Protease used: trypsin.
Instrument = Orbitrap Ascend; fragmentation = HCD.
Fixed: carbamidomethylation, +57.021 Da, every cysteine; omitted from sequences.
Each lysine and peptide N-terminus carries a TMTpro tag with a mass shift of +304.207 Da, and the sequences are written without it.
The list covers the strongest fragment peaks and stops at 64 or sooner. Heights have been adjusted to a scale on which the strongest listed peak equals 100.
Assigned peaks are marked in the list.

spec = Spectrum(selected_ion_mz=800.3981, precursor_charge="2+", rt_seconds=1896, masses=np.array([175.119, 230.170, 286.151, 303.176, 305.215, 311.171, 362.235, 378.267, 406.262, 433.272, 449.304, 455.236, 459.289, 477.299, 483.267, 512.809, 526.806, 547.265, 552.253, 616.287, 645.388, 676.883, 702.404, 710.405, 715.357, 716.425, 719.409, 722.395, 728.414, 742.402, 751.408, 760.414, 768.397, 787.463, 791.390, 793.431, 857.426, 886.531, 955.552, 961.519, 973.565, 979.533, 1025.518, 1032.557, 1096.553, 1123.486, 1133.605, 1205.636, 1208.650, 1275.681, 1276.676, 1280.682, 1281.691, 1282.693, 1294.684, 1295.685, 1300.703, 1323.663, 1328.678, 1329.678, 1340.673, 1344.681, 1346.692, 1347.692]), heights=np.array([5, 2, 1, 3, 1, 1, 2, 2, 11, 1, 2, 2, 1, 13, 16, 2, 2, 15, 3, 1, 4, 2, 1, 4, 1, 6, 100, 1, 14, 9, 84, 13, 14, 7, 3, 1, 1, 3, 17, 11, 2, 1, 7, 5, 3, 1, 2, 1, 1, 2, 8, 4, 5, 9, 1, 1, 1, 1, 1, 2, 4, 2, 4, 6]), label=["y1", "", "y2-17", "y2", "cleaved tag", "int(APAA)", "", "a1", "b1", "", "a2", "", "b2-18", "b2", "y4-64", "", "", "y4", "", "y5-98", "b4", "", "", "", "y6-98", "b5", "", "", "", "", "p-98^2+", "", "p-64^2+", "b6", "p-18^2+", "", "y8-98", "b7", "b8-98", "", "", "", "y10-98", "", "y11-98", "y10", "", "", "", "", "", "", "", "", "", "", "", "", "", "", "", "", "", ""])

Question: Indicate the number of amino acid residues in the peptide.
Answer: 12 residues in total.

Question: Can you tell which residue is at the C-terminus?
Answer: Arginine, R.

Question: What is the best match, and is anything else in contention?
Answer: {"TAPAAAVS(ph)PM(ox)QR": 0.99}

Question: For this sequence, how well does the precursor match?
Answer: m/z calculated: 800.3979. Resulting error: +0.3 ppm.

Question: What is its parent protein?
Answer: Cytospin-B (SPECC1, Q5M775), residues 856 to 867.